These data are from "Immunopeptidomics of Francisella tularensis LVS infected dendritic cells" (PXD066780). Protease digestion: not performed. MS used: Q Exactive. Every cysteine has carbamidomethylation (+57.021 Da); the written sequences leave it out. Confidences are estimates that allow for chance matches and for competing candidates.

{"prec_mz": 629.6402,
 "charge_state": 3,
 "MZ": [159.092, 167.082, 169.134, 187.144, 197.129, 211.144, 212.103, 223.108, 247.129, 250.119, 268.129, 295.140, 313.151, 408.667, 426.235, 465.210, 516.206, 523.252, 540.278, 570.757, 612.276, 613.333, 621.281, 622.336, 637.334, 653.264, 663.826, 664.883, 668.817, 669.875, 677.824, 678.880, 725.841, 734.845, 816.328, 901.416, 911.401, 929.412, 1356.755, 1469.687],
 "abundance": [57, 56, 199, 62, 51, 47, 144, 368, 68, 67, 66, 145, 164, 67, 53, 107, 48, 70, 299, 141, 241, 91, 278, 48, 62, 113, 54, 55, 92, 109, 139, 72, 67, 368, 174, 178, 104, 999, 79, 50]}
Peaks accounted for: 929.412 b7; 223.108 y2; 734.845 b12(2+); 540.278 int PNTLN; 621.281 b10(2+); 612.276 b10-H2O(2+); 169.134 int PV-CO; 901.416 a7; 816.328 b6; 313.151 int PNT; 295.140 int PNT-H2O; 212.103 int PN; 570.757 b9(2+); 677.824 b11(2+); 653.264 b5; 465.210 b7(2+); 911.401 b7-H2O; 668.817 b11-H2O(2+); 725.841 b12-H2O(2+); 408.667 b6(2+); 637.334 int PNTLNP; 426.235 int IPNT; 197.129 int PV; 516.206 b4; 211.144 int IP
Peptide: EDRDHYIPNTLNPVFG
Match probability: 0.99
Modifications: none
Error: +1.5 ppm
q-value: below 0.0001
Species: Mus musculus
Precursor neutral mass: 1885.899 Da
Residues the ladder does not order: E1-D4, P8-N9, P13-V14, F15-G16